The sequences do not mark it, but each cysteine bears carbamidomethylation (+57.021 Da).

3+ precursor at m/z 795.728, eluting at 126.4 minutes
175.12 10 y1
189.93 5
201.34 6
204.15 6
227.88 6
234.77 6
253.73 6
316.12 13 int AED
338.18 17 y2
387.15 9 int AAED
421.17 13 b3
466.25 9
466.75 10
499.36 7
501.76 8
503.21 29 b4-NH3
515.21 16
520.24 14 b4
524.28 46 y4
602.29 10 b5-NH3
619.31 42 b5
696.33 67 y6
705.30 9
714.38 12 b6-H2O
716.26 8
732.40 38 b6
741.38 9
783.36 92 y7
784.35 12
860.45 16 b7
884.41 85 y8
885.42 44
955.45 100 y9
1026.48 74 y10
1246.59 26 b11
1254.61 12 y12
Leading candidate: QEYVVIQAAEDLAATSGDSVYR
Conf.: 99%
Elemental formula: C103H161N27O38
Share of listed intensity explained: 81%
Bond coverage: 15 of 21
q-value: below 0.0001
Protein match: Glutamyl aminopeptidase (Enpep, P16406)
Species: Mus musculus
Measured neutral mass: 2384.162 Da

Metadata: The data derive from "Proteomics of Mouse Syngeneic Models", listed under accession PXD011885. Sample origin: Mus musculus. The sample: strain: RENCA; tumor type: renal cancer; extract: membrane-enriched fraction. The peptides come from proteins digested with trypsin. The peptide ions were fragmented by HCD; the mass spectrometer was Q Exactive.